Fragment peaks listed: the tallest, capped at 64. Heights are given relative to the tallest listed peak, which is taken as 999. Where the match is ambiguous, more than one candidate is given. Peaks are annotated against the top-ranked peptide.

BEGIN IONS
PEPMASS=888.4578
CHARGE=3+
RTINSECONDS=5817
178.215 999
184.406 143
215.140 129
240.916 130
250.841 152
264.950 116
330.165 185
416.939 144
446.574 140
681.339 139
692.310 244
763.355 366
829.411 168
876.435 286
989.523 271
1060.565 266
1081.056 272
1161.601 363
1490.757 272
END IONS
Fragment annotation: 692.310 y4+; 763.355 y5+ +A; 876.435 y6+ +L; 989.523 y7+ +L; 1060.565 y8+ +A; 1161.601 y9+ +T; 1490.757 y12+ +TDI; 330.165 b3+ +LES; 215.140 a2+
What it could be:
1) LESLDISNTSITDITALLAC(cam)K(gg)DR (prob. 0.90)
Mods: carbamidomethylation on C20 and a diglycine remnant of ubiquitin on K21
Precursor mass error: +1.2 ppm
Explained intensity: 50%
Protein: Protein zyg-11 homolog B (ZYG11B, Q9C0D3)
Location: 188-210
Measured neutral mass: 2662.352 Da

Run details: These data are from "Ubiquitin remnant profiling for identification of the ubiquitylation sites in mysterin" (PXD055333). The sample was sourced from Homo sapiens. Conditions of this sample: strain: HEK293T; material: cells; extract: K-ε-GG ubiquitin remnant peptide enrichment. Protease for the digest: trypsin. Fragmentation was carried out by HCD, with Orbitrap Fusion Lumos as the instrument.